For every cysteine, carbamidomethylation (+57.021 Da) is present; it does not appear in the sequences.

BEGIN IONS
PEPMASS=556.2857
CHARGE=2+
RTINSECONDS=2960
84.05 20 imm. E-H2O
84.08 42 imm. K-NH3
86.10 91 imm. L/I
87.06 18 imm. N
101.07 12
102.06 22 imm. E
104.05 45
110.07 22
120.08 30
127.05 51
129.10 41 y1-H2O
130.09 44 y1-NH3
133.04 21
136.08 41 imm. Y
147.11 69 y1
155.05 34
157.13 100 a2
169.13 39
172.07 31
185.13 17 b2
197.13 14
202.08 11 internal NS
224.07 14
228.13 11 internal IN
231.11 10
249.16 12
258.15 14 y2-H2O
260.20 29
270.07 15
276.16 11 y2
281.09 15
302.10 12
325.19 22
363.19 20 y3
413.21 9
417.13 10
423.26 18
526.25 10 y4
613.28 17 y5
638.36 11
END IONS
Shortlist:
* AINSLSYSEK (confidence 0.99)
Theoretical neutral mass: 1110.5557 Da | Intensity explained: 56% | Bonds covered: 6 of 9 | Termini: one end was not made by the enzyme | Order not fixed by the main ion series: A1-I2, N3-L5

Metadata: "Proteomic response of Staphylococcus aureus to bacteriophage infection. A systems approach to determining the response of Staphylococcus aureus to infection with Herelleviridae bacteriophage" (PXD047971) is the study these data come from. The analysed material came from Staphylococcus aureus. The sample: strain: SA191REV (sequence type 239); material: cells; medium: LB. Protein cleavage by trypsin. For these measurements the instrument was Q Exactive HF.